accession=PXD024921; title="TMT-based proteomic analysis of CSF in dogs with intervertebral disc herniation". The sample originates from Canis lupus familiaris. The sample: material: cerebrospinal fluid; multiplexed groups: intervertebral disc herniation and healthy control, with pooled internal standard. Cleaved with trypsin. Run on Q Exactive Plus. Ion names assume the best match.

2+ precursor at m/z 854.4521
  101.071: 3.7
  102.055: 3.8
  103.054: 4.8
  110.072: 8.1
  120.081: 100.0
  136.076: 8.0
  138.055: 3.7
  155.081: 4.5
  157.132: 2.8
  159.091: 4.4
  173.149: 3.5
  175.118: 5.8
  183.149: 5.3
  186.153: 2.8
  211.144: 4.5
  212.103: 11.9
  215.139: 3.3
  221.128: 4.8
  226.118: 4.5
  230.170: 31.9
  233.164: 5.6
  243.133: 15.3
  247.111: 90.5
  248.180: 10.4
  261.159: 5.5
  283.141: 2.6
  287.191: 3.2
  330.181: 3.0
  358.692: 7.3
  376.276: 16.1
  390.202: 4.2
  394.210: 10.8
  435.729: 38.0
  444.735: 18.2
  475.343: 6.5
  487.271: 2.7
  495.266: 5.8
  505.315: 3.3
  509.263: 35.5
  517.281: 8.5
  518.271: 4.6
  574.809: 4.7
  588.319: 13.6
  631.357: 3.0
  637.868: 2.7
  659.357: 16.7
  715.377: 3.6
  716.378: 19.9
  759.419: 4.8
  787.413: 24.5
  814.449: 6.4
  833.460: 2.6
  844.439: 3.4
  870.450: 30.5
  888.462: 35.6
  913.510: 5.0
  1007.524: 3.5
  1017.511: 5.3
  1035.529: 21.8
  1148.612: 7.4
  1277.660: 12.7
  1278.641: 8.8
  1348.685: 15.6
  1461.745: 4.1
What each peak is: 102.06 -> imm(E), 120.08 -> imm(F), 183.15 -> internal IP-CO, 211.14 -> internal IP, 215.14 -> internal LE-CO, 230.17 -> cleaved tag, 233.16 -> internal FL-CO, 243.13 -> internal LE, 247.11 -> y2, 261.16 -> internal FL, 287.19 -> b1, 390.20 -> internal FLE, 517.28 -> b3, 588.32 -> b4, 631.36 -> a5, 659.36 -> b5, 716.38 -> b6, 759.42 -> a7, 787.41 -> b7, 870.45 -> b8-H2O, 888.46 -> b8, 1017.51 -> b9-H2O, 1035.53 -> b9, 1148.61 -> b10, 1277.66 -> b11, 1348.69 -> b12
Suggested sequence: (tmt)-GTEAAGATFLEAIPM
ID confidence: 90%
Modifications: a TMT 6/10/11-plex tag on the N-terminus
Elemental formula: C73[13C]4H123N16[15N]O24S
Calculated mass: 1706.8752 Da
Error: +8.4 ppm
Cleavages seen: 12 of 14
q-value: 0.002
Observed mass: 1706.890 Da